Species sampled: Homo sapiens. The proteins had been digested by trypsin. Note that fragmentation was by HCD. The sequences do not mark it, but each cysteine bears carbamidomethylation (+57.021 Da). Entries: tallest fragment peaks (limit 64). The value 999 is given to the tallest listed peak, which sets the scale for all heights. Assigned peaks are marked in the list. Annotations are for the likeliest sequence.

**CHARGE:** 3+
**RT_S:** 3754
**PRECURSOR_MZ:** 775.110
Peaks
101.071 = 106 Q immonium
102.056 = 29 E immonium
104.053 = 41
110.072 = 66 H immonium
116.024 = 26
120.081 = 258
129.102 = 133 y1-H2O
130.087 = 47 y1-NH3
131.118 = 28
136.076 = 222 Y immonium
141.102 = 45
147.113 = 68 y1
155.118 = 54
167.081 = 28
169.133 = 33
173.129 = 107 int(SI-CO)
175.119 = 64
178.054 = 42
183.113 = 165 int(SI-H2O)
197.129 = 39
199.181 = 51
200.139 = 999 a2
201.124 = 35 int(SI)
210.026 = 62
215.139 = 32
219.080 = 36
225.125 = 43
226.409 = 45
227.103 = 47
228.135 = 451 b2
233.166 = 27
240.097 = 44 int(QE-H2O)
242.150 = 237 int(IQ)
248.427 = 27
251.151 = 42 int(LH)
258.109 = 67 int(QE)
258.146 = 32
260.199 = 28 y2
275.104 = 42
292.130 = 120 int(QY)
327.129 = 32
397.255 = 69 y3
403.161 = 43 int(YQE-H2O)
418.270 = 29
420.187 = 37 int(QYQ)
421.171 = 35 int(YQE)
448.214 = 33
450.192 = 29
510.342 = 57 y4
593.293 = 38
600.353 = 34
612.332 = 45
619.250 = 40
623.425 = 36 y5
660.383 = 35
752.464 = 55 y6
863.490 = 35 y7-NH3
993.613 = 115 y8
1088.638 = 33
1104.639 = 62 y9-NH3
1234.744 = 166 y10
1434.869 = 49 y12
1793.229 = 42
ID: NIIQYQESILQLQELLHLK
ID confidence: 90%
Modified residues: none | Explained intensity: 71% | Backbone bonds with an ion: 10 of 18 | Protein: Dynein axonemal intermediate chain 7 (DNAI7, Q6TDU7) | Protein positions: 161-179 | Species: Homo sapiens | Residues the ladder does not order: N1-I2, I3-E7, S8-I9, L10-Q11, L12-Q13